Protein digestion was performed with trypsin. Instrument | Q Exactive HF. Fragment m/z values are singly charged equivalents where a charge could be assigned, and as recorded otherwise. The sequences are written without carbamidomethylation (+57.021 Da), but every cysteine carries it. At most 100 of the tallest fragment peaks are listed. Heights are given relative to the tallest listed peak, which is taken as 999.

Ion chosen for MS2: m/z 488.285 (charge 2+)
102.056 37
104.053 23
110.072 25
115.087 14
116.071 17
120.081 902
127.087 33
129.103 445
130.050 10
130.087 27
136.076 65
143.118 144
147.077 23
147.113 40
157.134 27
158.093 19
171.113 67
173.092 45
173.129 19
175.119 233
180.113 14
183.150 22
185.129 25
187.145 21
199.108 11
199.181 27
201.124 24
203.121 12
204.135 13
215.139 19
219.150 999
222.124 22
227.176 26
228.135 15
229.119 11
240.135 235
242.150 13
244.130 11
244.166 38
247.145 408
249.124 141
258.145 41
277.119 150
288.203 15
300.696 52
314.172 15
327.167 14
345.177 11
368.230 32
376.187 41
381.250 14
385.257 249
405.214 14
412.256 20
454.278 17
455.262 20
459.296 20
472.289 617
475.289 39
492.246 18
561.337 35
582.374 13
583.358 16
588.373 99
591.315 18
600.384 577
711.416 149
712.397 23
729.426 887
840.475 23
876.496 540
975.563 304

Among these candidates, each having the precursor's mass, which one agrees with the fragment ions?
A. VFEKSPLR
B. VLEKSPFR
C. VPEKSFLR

Candidate A: VFEKSPLR. b and y ions with a match: 11 for A, 2 for B and 3 for C.

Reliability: very high, 99%
Matched peaks:
mz,ion
102.056,imm. E
120.081,imm. F
158.093,y1-NH3
175.119,y1
219.150,a2
228.135,y4-NH3^2+
240.135,internal EK-H2O
244.130,b4-NH3^2+
247.145,b2
249.124,internal FE-CO
258.145,internal EK
277.119,internal FE
288.203,y2
300.696,y5^2+
327.167,internal EKS-H2O
345.177,internal EKS
368.230,y3-NH3
376.187,b3
385.257,y3
405.214,internal FEK
454.278,y4-H2O
455.262,y4-NH3
472.289,y4
492.246,internal FEKS
582.374,y5-H2O
583.358,y5-NH3
591.315,b5
600.384,y5
711.416,y6-H2O
712.397,y6-NH3
729.426,y6
876.496,y7
975.563,p